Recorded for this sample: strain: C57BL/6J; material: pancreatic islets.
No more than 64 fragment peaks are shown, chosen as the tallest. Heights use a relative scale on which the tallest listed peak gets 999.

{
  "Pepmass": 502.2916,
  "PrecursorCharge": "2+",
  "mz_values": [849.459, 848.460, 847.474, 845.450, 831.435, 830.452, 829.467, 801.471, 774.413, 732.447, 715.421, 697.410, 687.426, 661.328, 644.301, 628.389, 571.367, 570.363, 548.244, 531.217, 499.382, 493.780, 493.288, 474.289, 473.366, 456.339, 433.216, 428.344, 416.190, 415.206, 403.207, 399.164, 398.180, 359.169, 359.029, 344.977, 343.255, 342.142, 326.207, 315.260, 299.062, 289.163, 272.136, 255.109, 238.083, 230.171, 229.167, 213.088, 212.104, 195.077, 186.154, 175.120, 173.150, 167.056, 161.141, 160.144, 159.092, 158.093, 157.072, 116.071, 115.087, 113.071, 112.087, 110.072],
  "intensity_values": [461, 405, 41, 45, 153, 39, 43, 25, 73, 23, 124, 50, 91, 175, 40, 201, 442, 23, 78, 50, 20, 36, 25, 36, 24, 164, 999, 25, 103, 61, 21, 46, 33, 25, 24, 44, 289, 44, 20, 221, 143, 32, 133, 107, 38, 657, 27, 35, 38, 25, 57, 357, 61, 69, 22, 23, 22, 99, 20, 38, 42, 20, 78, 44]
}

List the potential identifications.
* (+229.16)-ILN(+0.98)GSNR (confidence 99%)

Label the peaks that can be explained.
{"y1": 175.120, "y2": 289.163, "y4": 433.216, "y5": 548.244, "y6": 661.328, "b1": 343.255, "b2": 456.339, "b3": 571.367, "b4": 628.389, "b5": 715.421, "b6": 829.467, "y1-NH3": 158.093, "y2-NH3": 272.136, "y3-NH3": 359.169, "y4-H2O": 415.206, "y4-NH3": 416.190, "y5-NH3": 531.217, "y6-NH3": 644.301, "b5-H2O": 697.410, "a1": 315.260, "a2": 428.344, "a5": 687.426, "a6": 801.471, "precursor-H2O(2+)": 493.288, "precursor-NH3(2+)": 493.780, "imm(R-NH3)": 112.087, "whole tag": 230.171}

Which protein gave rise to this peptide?
Protein sel-1 homolog 1 (Sel1l, Q9Z2G6), residues 189 to 195.

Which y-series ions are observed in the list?
y1, y2, y4, y5 and y6.

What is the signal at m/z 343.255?
Ion: b1. m/z: 343.255. Corresponds to the first residue (I), charge 1+.

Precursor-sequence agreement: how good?
The theoretical m/z is 502.2903, which gives an error of +2.5 ppm.